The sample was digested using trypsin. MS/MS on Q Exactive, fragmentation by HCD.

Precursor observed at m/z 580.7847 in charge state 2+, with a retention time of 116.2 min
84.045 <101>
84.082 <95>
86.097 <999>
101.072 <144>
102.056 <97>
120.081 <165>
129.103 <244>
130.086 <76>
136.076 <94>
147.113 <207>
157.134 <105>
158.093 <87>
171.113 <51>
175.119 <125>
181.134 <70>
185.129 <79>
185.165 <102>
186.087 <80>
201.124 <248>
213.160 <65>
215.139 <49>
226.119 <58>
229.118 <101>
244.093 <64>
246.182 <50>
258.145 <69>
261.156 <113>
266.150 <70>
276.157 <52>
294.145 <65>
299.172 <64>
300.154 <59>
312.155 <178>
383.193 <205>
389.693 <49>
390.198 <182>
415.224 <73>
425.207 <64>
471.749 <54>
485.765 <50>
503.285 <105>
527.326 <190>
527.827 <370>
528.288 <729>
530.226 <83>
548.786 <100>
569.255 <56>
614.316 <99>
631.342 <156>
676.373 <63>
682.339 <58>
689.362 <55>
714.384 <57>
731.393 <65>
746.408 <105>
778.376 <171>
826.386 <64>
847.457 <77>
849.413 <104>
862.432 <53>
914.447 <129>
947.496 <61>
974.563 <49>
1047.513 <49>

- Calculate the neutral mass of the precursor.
  Subtract 1.00728 from the m/z and multiply the result by 2: 1159.555 Da.

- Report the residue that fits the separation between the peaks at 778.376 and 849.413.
  The observed gap, 71.037, agrees with the residue mass of alanine (A), 71.037.

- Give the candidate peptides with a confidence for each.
  (-17.03)-QSLAM(+15.99)QLNEK
How sure: 99%

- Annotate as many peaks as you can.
  147.113 = y1, 276.157 = y2, 390.198 = y3, 503.285 = y4, 631.342 = y5, 778.376 = y6, 389.693 = y6++, 849.413 = y7, 425.207 = y7++, 312.155 = b3, 383.193 = b4, 530.226 = b5, 129.103 = y1-H2O, 130.086 = y1-NH3, 258.145 = y2-H2O, 614.316 = y5-NH3, 294.145 = b3-H2O, 84.045 = a1, 548.786 = precursor-CH4SO++, 84.082 = imm. K-NH3, 86.097 = imm. L/I, 101.072 = imm. Q, 102.056 = imm. E

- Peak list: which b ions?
  b3, b4 and b5.

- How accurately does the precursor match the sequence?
  The mass error is +0.5 ppm, as the calculated m/z is 580.7844.